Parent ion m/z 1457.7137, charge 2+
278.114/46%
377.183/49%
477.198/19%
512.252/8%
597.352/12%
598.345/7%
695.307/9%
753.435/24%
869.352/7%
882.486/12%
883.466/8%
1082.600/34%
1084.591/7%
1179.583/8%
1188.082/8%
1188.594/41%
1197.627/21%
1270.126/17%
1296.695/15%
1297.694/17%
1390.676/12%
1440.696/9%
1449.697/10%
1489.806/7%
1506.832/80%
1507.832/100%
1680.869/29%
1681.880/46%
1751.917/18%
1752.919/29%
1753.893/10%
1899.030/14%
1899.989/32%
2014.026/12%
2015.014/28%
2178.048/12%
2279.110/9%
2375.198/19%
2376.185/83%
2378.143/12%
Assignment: YNVYPTYDFAC(+71.04)PIVDSIEGVTHALR (prob. 0.90)
PTMs: propionamide on C11
Theoretical neutral mass: 2913.4007 Da
Precursor mass error: +4.2 ppm
Cleavages seen: 13 of 24
Neutral mass: 2913.413 Da
Stretches of unproven order: Y1-N2, P5-Y7, D8-F9, P12-I13, S16-I17, G19-V20, T21-R25
Ions assigned: 1507.832 y14 13C | 1506.832 y14 | 377.183 b3 | 278.114 b2 | 1681.880 y15 13C | 1082.600 y10 | 1680.869 y15 | 1752.919 y16 13C | 753.435 y7 | 1197.627 y11 | 2375.198 y21 | 477.198 int(PTYD) | 1751.917 y16 | 1297.694 y12 13C | 1296.695 y12 | 882.486 y8 | 597.352 y5 | 2014.026 y18 | 695.307 int(PTYDFA) | 1188.082 y21^2 | 1179.583 y21-17^2 | 1489.806 y14-17

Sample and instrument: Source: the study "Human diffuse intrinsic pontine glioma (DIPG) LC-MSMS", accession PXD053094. The sample comes from Homo sapiens. Digestion protease: trypsin. MS instrument: Q Exactive HF | fragmentation: HCD.